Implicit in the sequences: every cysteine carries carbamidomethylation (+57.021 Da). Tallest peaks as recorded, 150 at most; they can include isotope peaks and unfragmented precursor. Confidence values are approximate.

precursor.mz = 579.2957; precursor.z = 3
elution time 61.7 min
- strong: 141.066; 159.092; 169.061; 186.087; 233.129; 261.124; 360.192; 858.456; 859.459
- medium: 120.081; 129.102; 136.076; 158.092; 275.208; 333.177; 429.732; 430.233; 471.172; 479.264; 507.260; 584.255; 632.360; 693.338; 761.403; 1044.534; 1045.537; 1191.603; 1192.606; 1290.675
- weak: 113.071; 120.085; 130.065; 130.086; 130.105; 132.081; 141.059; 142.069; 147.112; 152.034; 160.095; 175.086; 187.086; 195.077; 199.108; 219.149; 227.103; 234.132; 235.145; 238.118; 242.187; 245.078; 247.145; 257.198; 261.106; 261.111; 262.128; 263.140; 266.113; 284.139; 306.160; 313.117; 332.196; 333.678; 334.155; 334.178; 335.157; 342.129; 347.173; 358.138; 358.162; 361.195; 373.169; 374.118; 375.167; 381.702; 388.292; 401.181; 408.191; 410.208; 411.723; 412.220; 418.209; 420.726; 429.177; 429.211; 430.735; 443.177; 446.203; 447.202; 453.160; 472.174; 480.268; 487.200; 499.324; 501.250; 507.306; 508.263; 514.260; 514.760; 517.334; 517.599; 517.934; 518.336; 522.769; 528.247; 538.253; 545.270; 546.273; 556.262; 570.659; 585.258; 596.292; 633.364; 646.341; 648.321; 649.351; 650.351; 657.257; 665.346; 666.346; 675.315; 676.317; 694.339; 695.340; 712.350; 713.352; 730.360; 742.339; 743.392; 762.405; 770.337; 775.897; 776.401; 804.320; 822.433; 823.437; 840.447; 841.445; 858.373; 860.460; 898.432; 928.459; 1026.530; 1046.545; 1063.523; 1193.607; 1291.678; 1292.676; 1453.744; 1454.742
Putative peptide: ANPYVFWPEDEIKK
Match probability: 0.99
Modified residues: none; Chemical formula: C83H118N18O23; Explained intensity: 83%; Observed mass: 1734.865 Da
Annotated peaks:
mz,ion
120.081,immonium F
129.102,y1-H2O
130.086,y1-NH3
130.105,y1-H2O isotope
136.076,immonium Y
147.112,y1
158.092,a2
159.092,immonium W
160.095,immonium W isotope
169.061,b2-NH3
186.087,b2
199.108,internal-PE-CO
219.149,internal-VF-CO
227.103,internal-PE
233.129,internal-PY-CO
234.132,internal-PY-CO isotope
235.145,internal-YV-CO
242.187,internal-IK
245.078,internal-ED
247.145,internal-VF
257.198,y2-H2O
261.124,internal-PY
262.128,internal-PY isotope
263.140,internal-YV
266.113,b3-NH3
275.208,y2
284.139,internal-WP
306.160,internal-FW-CO
334.155,internal-FW
335.157,internal-FW isotope
342.129,internal-PED
358.162,internal-DEI
360.192,internal-PYV
361.195,internal-PYV isotope
374.118,internal-EDE
375.167,internal-NPY
388.292,y3
410.208,internal-YVF
418.209,a4
420.726,y7-H2O 2+
429.177,b4-NH3
429.732,y7 2+
430.233,y7 2+ isotope
430.735,y7 2+ 2nd isotope
446.203,b4
471.172,internal-PEDE
472.174,internal-PEDE isotope
487.200,internal-EDEI
499.324,y4-H2O
507.260,internal-PYVF
508.263,internal-PYVF isotope
514.260,y8-NH3 2+
514.760,y8-NH3 2+ isotope
517.334,y4
517.599,y12 3+
517.934,y12 3+ isotope
518.336,y4 isotope
522.769,y8 2+
528.247,b5-NH3
545.270,b5
546.273,b5 isotope
584.255,internal-PEDEI
585.258,internal-PEDEI isotope
632.360,y5
633.364,y5 isotope
675.315,b6-NH3
676.317,b6-NH3 isotope
693.338,internal-PYVFW
694.339,internal-PYVFW isotope
695.340,internal-PYVFW 2nd isotope
712.350,internal-PEDEIK
713.352,internal-PEDEIK isotope
743.392,y6-H2O
761.403,y6
762.405,y6 isotope
775.897,y12 2+
776.401,y12 2+ isotope
840.447,y7-H2O
841.445,y7-H2O isotope
858.456,y7
859.459,y7 isotope
860.460,y7 2nd isotope
1026.530,y8-H2O
1044.534,y8
1045.537,y8 isotope
1046.545,y8 2nd isotope
1191.603,y9
1192.606,y9 isotope
1193.607,y9 2nd isotope
1290.675,y10
1291.678,y10 isotope
1292.676,y10 2nd isotope
1453.744,y11
1454.742,y11 isotope

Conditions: Enzymatic digestion was performed using trypsin. Acquisition details: instrument Orbitrap Exploris 480, fragmentation HCD.